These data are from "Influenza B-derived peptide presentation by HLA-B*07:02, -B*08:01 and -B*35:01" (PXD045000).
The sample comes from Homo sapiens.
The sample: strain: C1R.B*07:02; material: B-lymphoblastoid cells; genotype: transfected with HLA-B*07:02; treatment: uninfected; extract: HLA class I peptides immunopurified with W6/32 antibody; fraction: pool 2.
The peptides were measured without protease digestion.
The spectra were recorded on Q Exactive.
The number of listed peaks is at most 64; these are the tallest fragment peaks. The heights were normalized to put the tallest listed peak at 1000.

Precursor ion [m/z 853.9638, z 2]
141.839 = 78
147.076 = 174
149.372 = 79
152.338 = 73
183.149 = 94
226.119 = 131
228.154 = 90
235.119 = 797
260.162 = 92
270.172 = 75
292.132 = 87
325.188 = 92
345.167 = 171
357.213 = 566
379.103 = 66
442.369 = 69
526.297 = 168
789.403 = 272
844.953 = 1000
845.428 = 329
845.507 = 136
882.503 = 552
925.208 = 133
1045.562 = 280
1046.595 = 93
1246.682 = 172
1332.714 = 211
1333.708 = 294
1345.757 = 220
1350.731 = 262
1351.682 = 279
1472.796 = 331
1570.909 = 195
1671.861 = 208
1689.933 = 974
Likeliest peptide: HPQVTVYPAKTQPLQ, fairly confident, 90%
Mods: none | Formula: C78H123N21O22 | Monoisotopic mass: 1705.9152 Da | Mass error: -1.2 ppm | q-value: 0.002 | Protein's organism: Homo sapiens | Measured neutral mass: 1705.913 Da | Order not shown by the fragments: H1-P2, Q3-V6, P8-Q12
Ions assigned:
- y1, 147.076
- y2, 260.162
- y3, 357.213
- y8, 882.503
- y9, 1045.562
- y13, 1472.796
- b2, 235.119
- b12, 1350.731
- b3-H2O, 345.167
- b12-H2O, 1332.714
- b12-NH3, 1333.708
- prec-H2O++, 844.953
- PQ internal, 226.119
- PQV internal, 325.188
- PAKTQ internal, 526.297